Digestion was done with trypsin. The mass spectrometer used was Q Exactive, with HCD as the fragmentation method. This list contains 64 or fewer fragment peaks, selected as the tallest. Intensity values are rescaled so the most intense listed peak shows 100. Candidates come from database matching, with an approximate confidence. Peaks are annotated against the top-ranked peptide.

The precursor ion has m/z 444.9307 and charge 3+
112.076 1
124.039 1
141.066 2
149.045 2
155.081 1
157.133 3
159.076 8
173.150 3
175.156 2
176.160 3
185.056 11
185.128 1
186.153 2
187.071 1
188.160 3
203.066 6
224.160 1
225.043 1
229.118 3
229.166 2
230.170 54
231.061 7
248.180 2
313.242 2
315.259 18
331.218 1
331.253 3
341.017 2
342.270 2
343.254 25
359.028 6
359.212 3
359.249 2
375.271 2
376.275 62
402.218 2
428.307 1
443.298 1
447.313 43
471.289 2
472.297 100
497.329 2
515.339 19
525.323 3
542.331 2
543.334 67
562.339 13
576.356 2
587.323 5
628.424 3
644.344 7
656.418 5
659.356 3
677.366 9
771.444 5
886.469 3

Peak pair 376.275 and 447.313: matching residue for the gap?
Observed 71.038, residue mass 71.037, matched to alanine (A).

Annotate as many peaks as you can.
376.275	y1+ +K[+229.1629]
447.313	y2+ +A
224.160	y2++
576.356	y3+ +E
359.212	b1+ +[+229.1629]-E
472.297	b2+ +L
587.323	b3+ +D
644.344	b4+ +G
886.469	b6+ +LE
359.249	y1-NH3+
331.218	a1+
229.118	internal LD
230.170	whole tag

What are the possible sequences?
{"[+229.1629]-ELDGLEAK[+229.1629]": "99%"}

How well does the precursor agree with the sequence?
Error in ppm: 0.0 (calculated m/z 444.9307).